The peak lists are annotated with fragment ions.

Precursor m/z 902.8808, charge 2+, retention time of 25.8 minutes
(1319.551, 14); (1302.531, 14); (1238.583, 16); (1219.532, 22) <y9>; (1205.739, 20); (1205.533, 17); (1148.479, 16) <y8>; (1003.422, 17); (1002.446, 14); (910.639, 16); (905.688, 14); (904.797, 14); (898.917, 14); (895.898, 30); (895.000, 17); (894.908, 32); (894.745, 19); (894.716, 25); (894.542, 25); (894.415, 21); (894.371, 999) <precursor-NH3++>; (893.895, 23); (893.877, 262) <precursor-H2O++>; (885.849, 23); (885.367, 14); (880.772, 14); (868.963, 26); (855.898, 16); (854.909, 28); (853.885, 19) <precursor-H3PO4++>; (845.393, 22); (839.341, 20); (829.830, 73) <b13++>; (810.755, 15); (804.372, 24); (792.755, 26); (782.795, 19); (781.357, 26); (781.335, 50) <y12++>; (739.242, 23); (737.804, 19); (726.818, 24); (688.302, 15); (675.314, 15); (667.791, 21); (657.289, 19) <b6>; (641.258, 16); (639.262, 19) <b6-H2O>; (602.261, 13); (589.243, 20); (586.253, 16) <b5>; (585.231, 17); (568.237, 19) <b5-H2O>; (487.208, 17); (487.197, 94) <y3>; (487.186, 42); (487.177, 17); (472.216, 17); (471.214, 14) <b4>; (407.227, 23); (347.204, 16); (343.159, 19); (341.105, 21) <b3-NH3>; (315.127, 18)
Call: QDNLDAFNERDPY[+79.9663]K [0.90]
Elemental formula: C74H110N21O30P
Monoisotopic mass: 1803.7465 Da
Precursor mass error: +0.3 ppm
Bonds covered: 6 of 13
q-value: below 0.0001
Source protein: Striatin-interacting protein 1 (STRIP1, Q5VSL9)
Residues: 361-374
Taxon: Homo sapiens
Residues whose order the peaks leave open: Q1-D2, N3-L4, F7-D11, P12-Y13

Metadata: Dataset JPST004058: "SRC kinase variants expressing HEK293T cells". The sample was prepared from Homo sapiens. The sample: strain: HEK293T; material: cell lysate; extract: TiO2 phosphopeptide enrichment. Enzymatic digestion was performed using trypsin.